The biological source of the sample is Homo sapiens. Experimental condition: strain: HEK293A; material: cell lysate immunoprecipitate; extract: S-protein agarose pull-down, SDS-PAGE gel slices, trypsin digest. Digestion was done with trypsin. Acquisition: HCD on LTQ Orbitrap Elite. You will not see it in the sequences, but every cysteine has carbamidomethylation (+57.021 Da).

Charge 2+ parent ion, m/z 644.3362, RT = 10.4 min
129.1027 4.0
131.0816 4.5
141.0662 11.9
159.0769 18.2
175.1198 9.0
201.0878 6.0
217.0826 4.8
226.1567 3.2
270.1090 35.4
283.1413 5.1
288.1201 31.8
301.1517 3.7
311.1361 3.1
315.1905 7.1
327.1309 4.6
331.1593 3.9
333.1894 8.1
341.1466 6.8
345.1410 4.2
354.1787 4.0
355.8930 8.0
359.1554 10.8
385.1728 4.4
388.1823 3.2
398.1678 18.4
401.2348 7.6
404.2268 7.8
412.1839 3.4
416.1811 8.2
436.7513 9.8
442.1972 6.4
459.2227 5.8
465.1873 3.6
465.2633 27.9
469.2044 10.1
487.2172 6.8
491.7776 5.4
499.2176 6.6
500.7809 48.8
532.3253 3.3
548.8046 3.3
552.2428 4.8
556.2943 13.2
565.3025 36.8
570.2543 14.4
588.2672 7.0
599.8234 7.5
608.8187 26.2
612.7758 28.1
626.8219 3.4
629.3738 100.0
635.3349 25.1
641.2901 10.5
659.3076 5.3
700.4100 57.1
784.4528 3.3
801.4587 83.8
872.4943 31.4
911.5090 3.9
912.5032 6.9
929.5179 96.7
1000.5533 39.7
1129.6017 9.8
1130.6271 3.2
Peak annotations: [(175.12, "y1 +R"), (333.19, "y3 +SA"), (404.23, "y4 +A"), (532.33, "y5 +K"), (629.37, "y6 +P"), (700.41, "y7 +A"), (801.46, "y8 +T"), (401.23, "y8++"), (872.49, "y9 +A"), (436.75, "y9++"), (929.52, "y10 +G"), (465.26, "y10++"), (1000.55, "y11 +A"), (500.78, "y11++"), (1129.60, "y12 +E"), (565.30, "y12++"), (608.82, "y13++ +S"), (159.08, "b2 +AS"), (288.12, "b3 +E"), (359.16, "b4 +A"), (416.18, "b5 +G"), (487.22, "b6 +A"), (588.27, "b7 +T"), (659.31, "b8 +A"), (911.51, "y10-H2O"), (912.50, "y10-NH3"), (491.78, "y11-H2O++"), (556.29, "y12-H2O++"), (141.07, "b2-H2O"), (270.11, "b3-H2O"), (341.15, "b4-H2O"), (398.17, "b5-H2O"), (469.20, "b6-H2O"), (570.25, "b7-H2O"), (641.29, "b8-H2O"), (131.08, "a2"), (331.16, "a4"), (388.18, "a5"), (459.22, "a6"), (635.33, "precursor-H2O++"), (201.09, "int(EA)"), (217.08, "int(SE)"), (226.16, "int(PK)"), (301.15, "int(AGAT)"), (345.14, "int(SEAG)")]
Suggested sequence: ASEAGATAPKASAR - 0.99
Mods: none; Molecular formula: C52H90N18O20; Matched intensity: 89%; Cleavages seen: 12 of 13; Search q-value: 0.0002; Neutral mass: 1286.658 Da; Order taken from the database: S12-A13